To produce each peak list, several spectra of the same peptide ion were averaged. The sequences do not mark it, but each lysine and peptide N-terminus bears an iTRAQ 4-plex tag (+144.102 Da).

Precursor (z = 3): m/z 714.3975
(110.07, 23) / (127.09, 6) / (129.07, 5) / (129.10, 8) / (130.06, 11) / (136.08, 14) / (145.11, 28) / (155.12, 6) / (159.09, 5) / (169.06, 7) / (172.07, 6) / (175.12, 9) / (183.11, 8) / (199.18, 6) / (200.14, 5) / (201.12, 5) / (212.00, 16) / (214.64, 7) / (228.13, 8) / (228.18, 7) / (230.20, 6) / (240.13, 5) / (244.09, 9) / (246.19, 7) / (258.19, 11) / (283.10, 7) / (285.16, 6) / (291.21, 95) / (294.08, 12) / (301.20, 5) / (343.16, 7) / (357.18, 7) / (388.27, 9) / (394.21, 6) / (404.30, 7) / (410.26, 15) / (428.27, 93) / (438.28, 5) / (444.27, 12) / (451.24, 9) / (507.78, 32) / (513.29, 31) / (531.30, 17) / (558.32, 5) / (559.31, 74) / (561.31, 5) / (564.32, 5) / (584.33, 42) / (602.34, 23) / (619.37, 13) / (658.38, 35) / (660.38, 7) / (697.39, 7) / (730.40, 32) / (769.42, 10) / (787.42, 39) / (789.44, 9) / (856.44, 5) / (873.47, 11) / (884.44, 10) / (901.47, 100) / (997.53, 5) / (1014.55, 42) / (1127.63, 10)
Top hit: IWSAQGNILLNEVMHK (0.99)
Mods: only the fixed ones
Theoretical neutral mass: 2140.1707 Da
Labelled peaks:
- y1 +K, 291.21
- y2 +H, 428.27
- y2^2, 214.64
- y3 +M, 559.31
- y4 +V, 658.38
- y5^2 +E, 394.21
- y6^2 +N, 451.24
- y7^2 +L, 507.78
- y8^2 +L, 564.32
- b1 +I, 258.19
- b2 +W, 444.27
- b3 +S, 531.30
- b4 +A, 602.34
- b5 +Q, 730.40
- b6 +G, 787.42
- b7 +N, 901.47
- b8 +I, 1014.55
- b9 +L, 1127.63
- y2-H2O, 410.26
- y11-H2O^2, 697.39
- b3-H2O, 513.29
- b4-H2O, 584.33
- b6-H2O, 769.42
- b7-NH3, 884.44
- b8-NH3, 997.53
- a1, 230.20
- a7, 873.47
- int GN, 172.07
- int NI-CO, 200.14
- int NI, 228.13
- int NE, 244.09
- int GNI, 285.16
- int NEV, 343.16
- int LNE, 357.18
- imm. H, 110.07
- imm. W, 159.09
- tag ion, 145.11

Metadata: The sample derives from Plasmodium falciparum. The data were collected using HCD fragmentation.